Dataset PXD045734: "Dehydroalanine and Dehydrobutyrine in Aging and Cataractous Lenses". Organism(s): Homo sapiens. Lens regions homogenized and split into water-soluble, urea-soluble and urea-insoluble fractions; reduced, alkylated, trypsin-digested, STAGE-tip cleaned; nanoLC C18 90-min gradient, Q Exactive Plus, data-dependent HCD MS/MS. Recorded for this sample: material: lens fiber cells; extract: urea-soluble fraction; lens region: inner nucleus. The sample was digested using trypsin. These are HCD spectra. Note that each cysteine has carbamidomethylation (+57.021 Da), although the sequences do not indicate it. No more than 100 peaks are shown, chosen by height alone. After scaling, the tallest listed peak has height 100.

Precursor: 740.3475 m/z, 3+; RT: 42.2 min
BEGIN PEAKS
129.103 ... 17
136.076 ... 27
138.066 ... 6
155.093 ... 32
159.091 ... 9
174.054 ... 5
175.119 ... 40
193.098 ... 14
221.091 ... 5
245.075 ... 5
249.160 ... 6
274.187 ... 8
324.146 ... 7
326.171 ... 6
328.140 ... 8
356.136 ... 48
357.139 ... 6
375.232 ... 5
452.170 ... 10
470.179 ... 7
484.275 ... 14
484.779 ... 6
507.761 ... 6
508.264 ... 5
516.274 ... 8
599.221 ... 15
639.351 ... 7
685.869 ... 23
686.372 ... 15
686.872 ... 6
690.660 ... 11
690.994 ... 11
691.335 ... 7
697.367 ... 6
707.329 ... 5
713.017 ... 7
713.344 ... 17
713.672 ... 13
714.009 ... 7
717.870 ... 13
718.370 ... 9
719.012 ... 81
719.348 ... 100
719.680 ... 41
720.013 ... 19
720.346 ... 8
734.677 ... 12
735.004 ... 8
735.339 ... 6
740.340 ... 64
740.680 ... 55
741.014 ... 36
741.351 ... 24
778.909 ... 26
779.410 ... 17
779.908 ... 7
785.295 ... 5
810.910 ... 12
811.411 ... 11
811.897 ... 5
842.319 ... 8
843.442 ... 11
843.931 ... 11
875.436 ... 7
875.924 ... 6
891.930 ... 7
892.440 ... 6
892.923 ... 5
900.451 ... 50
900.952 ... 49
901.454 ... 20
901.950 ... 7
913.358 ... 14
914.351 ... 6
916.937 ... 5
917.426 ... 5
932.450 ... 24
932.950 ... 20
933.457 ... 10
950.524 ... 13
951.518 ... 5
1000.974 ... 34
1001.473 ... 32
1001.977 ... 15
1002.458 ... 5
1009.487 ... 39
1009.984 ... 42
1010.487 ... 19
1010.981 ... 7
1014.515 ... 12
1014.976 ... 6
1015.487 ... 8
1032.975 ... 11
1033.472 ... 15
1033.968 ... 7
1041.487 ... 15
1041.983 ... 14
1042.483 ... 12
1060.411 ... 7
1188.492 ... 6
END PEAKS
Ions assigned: 175.119 [y1+ +R] | 516.274 [y8++] | 717.870 [y12++] | 810.910 [y13++ +W] | 875.436 [y14++ +E] | 932.450 [y15++ +N] | 1041.487 [y16++ +W[Dioxidation]] | 356.136 [b2+ +HW[Dioxidation]] | 470.179 [b3+ +N] | 599.221 [b4+ +E] | 785.295 [b5+ +W] | 842.319 [b6+ +G] | 913.358 [b7+ +A] | 1188.492 [b9+ +FQ] | 1014.515 [y8-NH3+] | 484.275 [y8-CH4SO++] | 507.761 [y8-NH3++] | 685.869 [y12-CH4SO++] | 778.909 [y13-CH4SO++] | 900.451 [y15-CH4SO++] | 1009.487 [y16-CH4SO++] | 1032.975 [y16-NH3++] | 452.170 [b3-H2O+] | 328.140 [a2+] | 719.012 [prec-CH4SO+++] | 734.677 [prec-NH3+++] | 740.340 [prec+++] | 159.091 [imm(W)] | 357.139 [b2+ isotope] | 484.779 [y8-CH4SO++ isotope] | 508.264 [y8-NH3++ isotope] | 686.372 [y12-CH4SO++ isotope] | 686.872 [y12-CH4SO++ 2nd isotope] | 718.370 [y12++ isotope] | 719.348 [prec-CH4SO+++ isotope] | 719.680 [prec-CH4SO+++ 2nd isotope] | 720.013 [prec-CH4SO+++ 3rd isotope] | 740.680 [prec+++ isotope] | 741.014 [prec+++ 2nd isotope] | 741.351 [prec+++ 3rd isotope] | 779.410 [y13-CH4SO++ isotope] | 779.908 [y13-CH4SO++ 2nd isotope] | 811.411 [y13++ isotope] | 900.952 [y15-CH4SO++ isotope] | 901.454 [y15-CH4SO++ 2nd isotope] | 901.950 [y15-CH4SO++ 3rd isotope] | 932.950 [y15++ isotope] | 933.457 [y15++ 2nd isotope] | 1009.984 [y16-CH4SO++ isotope] | 1010.487 [y16-CH4SO++ 2nd isotope] | 1010.981 [y16-CH4SO++ 3rd isotope] | 1033.472 [y16-NH3++ isotope] | 1033.968 [y16-NH3++ 2nd isotope] | 1041.983 [y16++ isotope] | 1042.483 [y16++ 2nd isotope]
Call: HW[Dioxidation]NEWGAFQPQM[Oxidation]QSLRR
Est. probability: 80%
Other contenders: HW[Dioxidation]NEWGAFQP[Oxidation]QMQSLRR (5%)
Too few site-determining ions to place the modification firmly.
Measured neutral mass: 2218.021 Da